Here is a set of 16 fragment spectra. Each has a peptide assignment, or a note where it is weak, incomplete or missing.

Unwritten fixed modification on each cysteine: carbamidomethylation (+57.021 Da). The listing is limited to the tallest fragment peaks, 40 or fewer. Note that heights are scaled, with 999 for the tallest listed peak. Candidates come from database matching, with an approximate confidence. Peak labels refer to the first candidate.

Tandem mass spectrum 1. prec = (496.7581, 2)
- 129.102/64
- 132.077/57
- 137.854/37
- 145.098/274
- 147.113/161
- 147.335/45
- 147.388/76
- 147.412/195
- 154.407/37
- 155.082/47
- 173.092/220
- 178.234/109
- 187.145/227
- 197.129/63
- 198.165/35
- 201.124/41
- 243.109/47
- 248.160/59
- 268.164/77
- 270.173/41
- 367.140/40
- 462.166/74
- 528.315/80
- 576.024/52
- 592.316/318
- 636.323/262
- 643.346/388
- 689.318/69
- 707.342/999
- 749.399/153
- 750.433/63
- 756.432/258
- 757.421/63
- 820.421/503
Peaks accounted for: y_1-H2O at 129.102, a_2 at 145.098, y_1 at 147.113, b_2-H2O at 155.082, b_2 at 173.092, b_3-H2O at 268.164, y_6-CH4SO at 528.315, y_6 at 592.316, y_7-CH4SO at 643.346, y_7 at 707.342, y_8 at 820.421
Likeliest peptide: ATIDGM[Oxidation]AAVK
Confidence: 0.90
Other candidates: n/a
Molecular formula: C41H73N11O15S | Precursor mass error: +0.8 ppm | Precursor neutral mass: 991.502 Da

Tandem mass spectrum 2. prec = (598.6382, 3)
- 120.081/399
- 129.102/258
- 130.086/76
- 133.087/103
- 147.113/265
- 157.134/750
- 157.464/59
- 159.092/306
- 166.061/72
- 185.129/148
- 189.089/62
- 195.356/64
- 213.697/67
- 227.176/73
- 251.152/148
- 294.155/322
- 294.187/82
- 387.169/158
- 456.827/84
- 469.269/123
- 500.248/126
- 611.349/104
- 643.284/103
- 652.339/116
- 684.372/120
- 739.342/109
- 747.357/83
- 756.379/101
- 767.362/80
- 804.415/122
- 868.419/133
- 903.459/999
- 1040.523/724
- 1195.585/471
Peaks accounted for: y_1-H2O at 129.102, y_1-NH3 at 130.086, y_1 at 147.113, a_2 at 157.134, immonium W at 159.092, b_2 at 185.129, int. AEW at 387.169, y_6 at 652.339, b_6 at 684.372, y_7 at 767.362, y_8-CH4SO at 804.415, y_8 at 868.419
Likeliest peptide: AIAEWLLETDGTSLM[Oxidation]K
Confidence: 0.90
Other candidates: n/a
Molecular formula: C79H128N18O27S | Precursor mass error: +0.6 ppm | Precursor neutral mass: 1792.893 Da

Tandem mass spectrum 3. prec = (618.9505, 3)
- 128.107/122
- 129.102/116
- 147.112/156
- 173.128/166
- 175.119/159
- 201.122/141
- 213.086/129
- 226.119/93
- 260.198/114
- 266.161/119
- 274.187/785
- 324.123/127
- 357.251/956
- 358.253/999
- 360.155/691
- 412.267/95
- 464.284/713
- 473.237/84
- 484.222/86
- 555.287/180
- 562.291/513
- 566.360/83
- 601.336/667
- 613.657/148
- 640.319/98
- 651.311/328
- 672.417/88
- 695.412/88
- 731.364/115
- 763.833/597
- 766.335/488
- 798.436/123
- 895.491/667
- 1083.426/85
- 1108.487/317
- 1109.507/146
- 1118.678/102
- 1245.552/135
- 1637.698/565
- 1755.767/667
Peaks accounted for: a_2 at 173.128, y_1 at 175.119, b_2 at 201.122, y_2 at 274.187, b_5 at 473.237, y_5 at 651.311, y_14++ at 763.833, y_6 at 766.335, y_10 at 1108.487, y_11 at 1245.552, y_15-NH3 at 1637.698, y_16 at 1755.767
Likeliest peptide: VTQGSHHGDGIDFDDVR
Confidence: 0.99
Other candidates: n/a
Molecular formula: C77H115N25O29 | Precursor mass error: +0.2 ppm | Protein: N(G),N(G)-dimethylarginine dimethylaminohydrolase 1 (LOC113500184, A0A7E5W7W9) | Precursor neutral mass: 1853.830 Da

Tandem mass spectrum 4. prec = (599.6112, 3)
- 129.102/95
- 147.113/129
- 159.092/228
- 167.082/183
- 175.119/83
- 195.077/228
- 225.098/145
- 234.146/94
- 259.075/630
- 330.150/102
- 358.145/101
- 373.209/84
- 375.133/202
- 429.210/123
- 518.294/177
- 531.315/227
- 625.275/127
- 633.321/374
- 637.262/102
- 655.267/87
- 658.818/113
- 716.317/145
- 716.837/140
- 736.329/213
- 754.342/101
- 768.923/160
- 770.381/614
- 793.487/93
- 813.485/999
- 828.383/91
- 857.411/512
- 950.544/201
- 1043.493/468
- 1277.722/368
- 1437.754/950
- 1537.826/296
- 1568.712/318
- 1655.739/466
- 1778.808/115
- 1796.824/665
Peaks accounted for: immonium W at 159.092, y_1 at 175.119, y_7++ at 429.210, y_4 at 518.294, y_5 at 633.321, b_6-H2O at 637.262, b_6 at 655.267, y_11++ at 658.818, b_7-H2O at 736.329, b_7 at 754.342, y_6 at 770.381, y_14++ at 828.383, y_7 at 857.411, y_8 at 1043.493, y_13 at 1568.712, y_14 at 1655.739, parent at 1796.824
Likeliest peptide: [Acetyl]-VSHDSSVWSHDETIR
Confidence: 0.99
Other candidates: n/a
Molecular formula: C76H113N23O28 | Precursor mass error: -0.4 ppm | Protein: Double-strand break repair protein (LOC113508569, A0A7E5X4T8) | Precursor neutral mass: 1795.812 Da

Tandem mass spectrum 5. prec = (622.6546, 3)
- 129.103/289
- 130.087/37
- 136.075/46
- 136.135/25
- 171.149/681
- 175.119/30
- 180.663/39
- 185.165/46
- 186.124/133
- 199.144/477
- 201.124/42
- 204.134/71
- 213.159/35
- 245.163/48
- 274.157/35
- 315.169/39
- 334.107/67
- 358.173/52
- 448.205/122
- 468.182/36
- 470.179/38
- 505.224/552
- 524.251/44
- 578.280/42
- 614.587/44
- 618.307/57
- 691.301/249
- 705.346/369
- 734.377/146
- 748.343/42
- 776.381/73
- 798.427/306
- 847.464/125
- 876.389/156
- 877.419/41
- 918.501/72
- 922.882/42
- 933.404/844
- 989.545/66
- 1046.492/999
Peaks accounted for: immonium Y at 136.075, int. AATA at 315.169, int. GKGD at 358.173, y_4 at 448.205, y_5 at 505.224, y_6 at 618.307, y_7 at 705.346, b_6 at 734.377, y_8 at 776.381, b_7 at 847.464, y_9 at 877.419, b_8 at 918.501, b_9 at 989.545
Likeliest peptide: LKYEEAIAATASLGKGDE
Confidence: 0.98
Other candidates: n/a
Molecular formula: C81H132N20O30 | Precursor mass error: +0.1 ppm | Protein: Endoplasmic reticulum transmembrane protein (LOC113503602, A0A7E5WL34) | Precursor neutral mass: 1864.942 Da

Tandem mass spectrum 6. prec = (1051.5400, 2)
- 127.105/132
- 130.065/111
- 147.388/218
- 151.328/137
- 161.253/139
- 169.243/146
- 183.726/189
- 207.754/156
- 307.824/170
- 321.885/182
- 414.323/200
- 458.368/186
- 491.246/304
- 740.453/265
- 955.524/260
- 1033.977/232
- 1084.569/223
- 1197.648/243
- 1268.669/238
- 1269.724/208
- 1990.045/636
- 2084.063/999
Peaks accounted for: y_5 at 491.246, b_8 at 955.524, b_9 at 1084.569, b_10 at 1197.648, b_11 at 1268.669
Likeliest peptide: RLLQSELDELANTQGTADK
Confidence: 0.90
Other candidates: n/a
Molecular formula: C87H148N26O34 | Precursor mass error: +0.2 ppm | Precursor neutral mass: 2101.065 Da

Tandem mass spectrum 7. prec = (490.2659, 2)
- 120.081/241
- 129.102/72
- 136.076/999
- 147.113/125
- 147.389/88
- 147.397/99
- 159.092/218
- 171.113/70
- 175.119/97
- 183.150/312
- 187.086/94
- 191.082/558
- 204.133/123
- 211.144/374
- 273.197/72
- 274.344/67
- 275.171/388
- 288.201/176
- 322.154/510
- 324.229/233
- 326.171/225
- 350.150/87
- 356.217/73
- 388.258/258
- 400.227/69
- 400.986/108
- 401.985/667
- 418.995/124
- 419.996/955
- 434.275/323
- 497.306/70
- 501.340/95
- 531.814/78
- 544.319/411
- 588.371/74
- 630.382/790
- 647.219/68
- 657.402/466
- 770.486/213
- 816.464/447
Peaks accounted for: y_1-H2O at 129.102, immonium Y at 136.076, y_1 at 147.113, immonium W at 159.092, y_2 at 204.133, y_3 at 275.171, a_2 at 322.154, b_2 at 350.150, int. EIL at 356.217, y_4 at 388.258, y_5 at 501.340, y_6 at 630.382, y_7 at 816.464
Likeliest peptide: YWEILAGK
Confidence: 0.99
Other candidates: n/a
Molecular formula: C48H70N10O12 | Precursor mass error: -0.2 ppm | Protein: Geminin (LOC113498846, A0A7E5W2R0) | Precursor neutral mass: 978.517 Da

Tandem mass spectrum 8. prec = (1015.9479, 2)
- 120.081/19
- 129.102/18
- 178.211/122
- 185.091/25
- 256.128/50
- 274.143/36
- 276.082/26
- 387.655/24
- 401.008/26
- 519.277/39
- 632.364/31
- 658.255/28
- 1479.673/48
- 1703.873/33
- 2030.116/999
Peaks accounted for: immonium F at 120.081, y_1-H2O at 129.102, b_2-H2O at 185.091, b_3-H2O at 256.128, b_3 at 274.143, y_5 at 519.277, y_6 at 632.364, y_13 at 1479.673
Likeliest peptide: TTAYDGSDYDYFLSEGVK
Confidence: 0.60
Other candidates: n/a
Precursor neutral mass: 2029.881 Da

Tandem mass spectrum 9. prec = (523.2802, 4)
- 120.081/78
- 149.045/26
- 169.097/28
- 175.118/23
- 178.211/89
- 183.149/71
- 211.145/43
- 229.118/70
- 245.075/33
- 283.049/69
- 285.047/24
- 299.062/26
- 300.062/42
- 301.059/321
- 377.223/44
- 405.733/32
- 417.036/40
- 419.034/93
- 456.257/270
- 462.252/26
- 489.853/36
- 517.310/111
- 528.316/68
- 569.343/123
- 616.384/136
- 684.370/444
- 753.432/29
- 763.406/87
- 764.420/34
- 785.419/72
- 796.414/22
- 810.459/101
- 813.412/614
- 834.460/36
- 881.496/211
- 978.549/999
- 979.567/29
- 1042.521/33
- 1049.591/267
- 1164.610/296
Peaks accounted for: int. AP at 169.097, y_1 at 175.118, int. ID at 229.118, int. DE at 245.075, y_7++ at 377.223, y_8++ at 405.733, b_4 at 456.257, y_5 at 517.310, b_5 at 569.343, y_6 at 616.384, b_6 at 684.370, y_7 at 753.432, a_7 at 785.419, y_8 at 810.459, b_7 at 813.412, y_9 at 881.496, y_10 at 978.549, y_11 at 1049.591, y_12 at 1164.610
Likeliest peptide: RAIDLDELDAPAGHVLTGAR
Confidence: 0.99
Other candidates: n/a
Molecular formula: C89H148N28O30 | Precursor mass error: +0.0 ppm | Protein: Uncharacterized protein LOC113498483 isoform X1 (LOC113498483, A0A7E5W108) | Precursor neutral mass: 2089.092 Da

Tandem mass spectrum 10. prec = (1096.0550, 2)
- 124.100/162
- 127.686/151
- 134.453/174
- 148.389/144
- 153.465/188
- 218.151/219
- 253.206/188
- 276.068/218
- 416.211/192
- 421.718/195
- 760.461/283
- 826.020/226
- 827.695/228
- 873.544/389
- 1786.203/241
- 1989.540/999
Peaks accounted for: y_2 at 218.151, y_8 at 760.461, y_9 at 873.544
Likeliest peptide: ALCDSSSNQQQVLSAATVIAK
Confidence: 0.60
Other candidates: n/a
Precursor neutral mass: 2190.095 Da

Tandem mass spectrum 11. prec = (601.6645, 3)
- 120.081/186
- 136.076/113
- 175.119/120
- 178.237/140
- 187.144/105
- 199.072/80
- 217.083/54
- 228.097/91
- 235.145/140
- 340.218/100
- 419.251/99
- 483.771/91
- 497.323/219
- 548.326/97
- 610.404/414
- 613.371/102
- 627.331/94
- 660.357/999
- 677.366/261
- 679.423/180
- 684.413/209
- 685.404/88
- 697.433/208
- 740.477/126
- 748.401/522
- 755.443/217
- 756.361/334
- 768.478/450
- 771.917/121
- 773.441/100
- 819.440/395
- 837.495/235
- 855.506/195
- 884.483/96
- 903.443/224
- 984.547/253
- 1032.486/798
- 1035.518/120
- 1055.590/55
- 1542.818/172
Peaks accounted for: y_1 at 175.119, int. SE-H2O at 199.072, int. SE at 217.083, b_6-H2O++ at 340.218, b_8-H2O++ at 419.251, b_9-H2O++ at 483.771, b_4 at 497.323, y_4 at 548.326, b_5 at 610.404, y_5-CH4SO at 613.371, y_5 at 677.366, b_6-H2O at 679.423, b_6 at 697.433, a_7 at 740.477, y_6 at 748.401, y_7-CH4SO at 755.443, b_7 at 768.478, y_7 at 819.440, b_8-H2O at 837.495, b_8 at 855.506, y_8-CH4SO at 884.483, b_9 at 984.547, y_9 at 1035.518, b_10 at 1055.590
Likeliest peptide: RQVLLSASEAAEM[Oxidation]ILR
Confidence: 0.99
Other candidates: n/a
Molecular formula: C76H135N23O25S | Precursor mass error: -0.2 ppm | Precursor neutral mass: 1801.972 Da

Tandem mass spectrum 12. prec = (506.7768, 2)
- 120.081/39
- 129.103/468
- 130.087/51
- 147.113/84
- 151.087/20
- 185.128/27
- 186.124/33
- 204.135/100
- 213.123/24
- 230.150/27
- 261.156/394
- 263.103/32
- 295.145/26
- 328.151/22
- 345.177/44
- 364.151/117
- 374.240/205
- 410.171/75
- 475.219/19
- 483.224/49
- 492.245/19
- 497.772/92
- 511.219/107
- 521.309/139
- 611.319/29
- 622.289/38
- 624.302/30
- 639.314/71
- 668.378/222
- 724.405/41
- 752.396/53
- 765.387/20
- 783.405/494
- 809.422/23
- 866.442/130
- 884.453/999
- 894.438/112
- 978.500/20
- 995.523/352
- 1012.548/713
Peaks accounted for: immonium F at 120.081, y_1-H2O at 129.103, y_1-NH3 at 130.087, y_1 at 147.113, y_2-H2O at 186.124, y_2 at 204.135, b_2-NH3 at 213.123, b_2 at 230.150, y_3 at 261.156, int. DF at 263.103, int. FF at 295.145, b_3-NH3 at 328.151, b_3 at 345.177, int. TDF at 364.151, y_4 at 374.240, int. DFF at 410.171, b_4-NH3 at 475.219, b_4 at 492.245, parent-H2O++ at 497.772, int. TDFF at 511.219, y_5 at 521.309, a_5 at 611.319, b_5-NH3 at 622.289, b_5 at 639.314, y_6 at 668.378, a_6 at 724.405, b_6 at 752.396, y_7-H2O at 765.387, y_7 at 783.405, b_7 at 809.422, b_8 at 866.442, y_8 at 884.453, parent at 1012.548
Likeliest peptide: KTDFFIGGK
Confidence: 0.99
Other candidates: n/a
Molecular formula: C48H73N11O13 | Precursor mass error: +0.1 ppm | Protein: Nuclear migration protein nudC (LOC113494922, A0A7E5VLS0) | Precursor neutral mass: 1011.539 Da

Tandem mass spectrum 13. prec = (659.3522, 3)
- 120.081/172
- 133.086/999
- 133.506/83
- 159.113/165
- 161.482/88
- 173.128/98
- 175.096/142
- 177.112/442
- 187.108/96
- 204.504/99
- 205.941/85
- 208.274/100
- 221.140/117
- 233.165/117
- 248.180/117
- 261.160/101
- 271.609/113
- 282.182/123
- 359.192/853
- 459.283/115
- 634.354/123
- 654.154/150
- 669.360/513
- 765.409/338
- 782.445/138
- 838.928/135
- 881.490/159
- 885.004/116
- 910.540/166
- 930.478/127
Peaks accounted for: immonium F at 120.081, a_2 at 159.113, b_2 at 187.108, int. LF-CO at 233.165, int. LF at 261.160, b_3-H2O at 282.182, y_3 at 359.192, y_11++ at 634.354, y_6 at 669.360, y_13++ at 765.409, y_7 at 782.445, y_14++ at 838.928, y_8 at 910.540, y_16-NH3++ at 930.478
Likeliest peptide: VSLFDFLEDKLPNVPDK
Confidence: 0.99
Other candidates: n/a
Molecular formula: C92H142N20O28 | Precursor mass error: +2.3 ppm | Protein: Survival of motor neuron-related-splicing factor 30 (LOC113508535, A0A7E5X4V4) | Precursor neutral mass: 1975.035 Da

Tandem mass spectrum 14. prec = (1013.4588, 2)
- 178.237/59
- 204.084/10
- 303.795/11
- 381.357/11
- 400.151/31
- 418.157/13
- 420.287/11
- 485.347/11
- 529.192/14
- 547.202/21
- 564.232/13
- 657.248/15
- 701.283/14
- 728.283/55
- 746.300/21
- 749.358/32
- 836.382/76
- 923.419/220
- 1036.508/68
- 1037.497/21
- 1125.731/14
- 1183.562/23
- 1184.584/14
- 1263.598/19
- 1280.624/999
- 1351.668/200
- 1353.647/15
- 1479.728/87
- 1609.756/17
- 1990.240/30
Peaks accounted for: b_5-H2O at 400.151, b_5 at 418.157, b_6-H2O at 529.192, b_6 at 547.202, b_7-H2O at 657.248, b_8-H2O at 728.283, b_8 at 746.300, y_8 at 749.358, y_10 at 923.419, y_11 at 1036.508, y_13-NH3 at 1263.598, y_13 at 1280.624, y_14 at 1351.668, y_15 at 1479.728
Likeliest peptide: SGSGEEQAPFLSSGGSSQASR
Confidence: 0.90
Other candidates: n/a
Molecular formula: C81H128N26O35 | Precursor mass error: -0.2 ppm | Protein: Protein tweety homolog (LOC113494750, A0A7E5VL22) | Precursor neutral mass: 2024.903 Da

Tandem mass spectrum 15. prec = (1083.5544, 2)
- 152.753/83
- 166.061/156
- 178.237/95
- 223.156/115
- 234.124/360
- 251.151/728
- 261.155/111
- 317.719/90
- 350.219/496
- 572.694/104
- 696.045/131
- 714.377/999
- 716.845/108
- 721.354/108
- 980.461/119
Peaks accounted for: a_2 at 223.156, b_2 at 251.151, y_2 at 261.155, b_3 at 350.219, y_6 at 714.377
Likeliest peptide: IHVAADGTVTSIDATPNLENK
Confidence: 0.60
Other candidates: n/a
Precursor neutral mass: 2165.094 Da

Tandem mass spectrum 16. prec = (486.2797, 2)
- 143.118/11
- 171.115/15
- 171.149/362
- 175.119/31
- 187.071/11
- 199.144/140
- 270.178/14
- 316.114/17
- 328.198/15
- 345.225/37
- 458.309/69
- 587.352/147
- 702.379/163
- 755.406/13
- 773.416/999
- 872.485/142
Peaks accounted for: int. VA-CO at 143.118, int. VA at 171.115, a_2 at 171.149, y_1 at 175.119, int. AD at 187.071, b_2 at 199.144, b_3 at 270.178, int. ADE at 316.114, y_3-NH3 at 328.198, y_3 at 345.225, y_4 at 458.309, y_5 at 587.352, y_6 at 702.379, y_7-H2O at 755.406, y_7 at 773.416, y_8 at 872.485
Likeliest peptide: VVADELGLR
Confidence: 0.99
Other candidates: n/a
Molecular formula: C42H74N12O14 | Precursor mass error: +0.1 ppm | Protein: serine C-palmitoyltransferase (LOC113497126, A0A7E5VVL0) | Precursor neutral mass: 970.545 Da

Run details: Species listed for the study: Spodoptera frugiperda and Trichoplusia ni. Proteins were proteolysed with trypsin. Charge deconvolution was applied to those fragments whose charge was readable.